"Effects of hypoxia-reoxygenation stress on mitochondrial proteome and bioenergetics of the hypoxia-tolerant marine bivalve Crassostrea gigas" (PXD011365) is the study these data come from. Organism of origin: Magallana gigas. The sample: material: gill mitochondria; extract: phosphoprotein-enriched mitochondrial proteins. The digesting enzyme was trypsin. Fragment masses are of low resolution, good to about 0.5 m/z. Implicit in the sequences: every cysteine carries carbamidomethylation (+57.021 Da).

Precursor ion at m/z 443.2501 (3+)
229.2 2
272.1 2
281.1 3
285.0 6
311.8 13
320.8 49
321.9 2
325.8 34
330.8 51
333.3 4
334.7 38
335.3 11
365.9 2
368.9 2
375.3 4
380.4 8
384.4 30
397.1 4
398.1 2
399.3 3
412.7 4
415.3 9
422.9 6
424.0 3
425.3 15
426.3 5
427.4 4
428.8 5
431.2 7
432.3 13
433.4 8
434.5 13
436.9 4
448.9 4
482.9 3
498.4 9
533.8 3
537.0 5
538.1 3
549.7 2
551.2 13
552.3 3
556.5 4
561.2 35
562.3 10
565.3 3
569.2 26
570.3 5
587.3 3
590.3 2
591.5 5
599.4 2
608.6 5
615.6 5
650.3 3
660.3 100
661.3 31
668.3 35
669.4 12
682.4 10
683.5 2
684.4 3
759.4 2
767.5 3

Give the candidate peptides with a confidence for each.
  VRPDTVVEVWK (99%)

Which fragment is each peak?
y5 660.3
y5^2 330.8
b6^2 334.7
y4 561.2
b6 668.3
b6-H2O^2 325.8
y5 M+1 661.3
b7^2 384.4
b5 569.2
y3 432.3
b5-H2O 551.2
b6 M+1 669.4
y4 M+1 562.3
y3-NH3 415.3
b9^2 498.4
y6^2 380.4
b5 M+1 570.3
y2 333.3
b7 767.5
y6 759.4

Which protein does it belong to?
beta-N-acetylhexosaminidase (A0A8W8HTQ4), residues 453 to 463 (other genes whose proteins hold it: 3).

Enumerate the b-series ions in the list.
b5, b6, b7 and b9.

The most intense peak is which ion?
The peak at m/z 660.3 is assigned to y5, which represents the last 5 residues (VEVWK), charge 1+.

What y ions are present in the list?
y2, y3, y4, y5 and y6.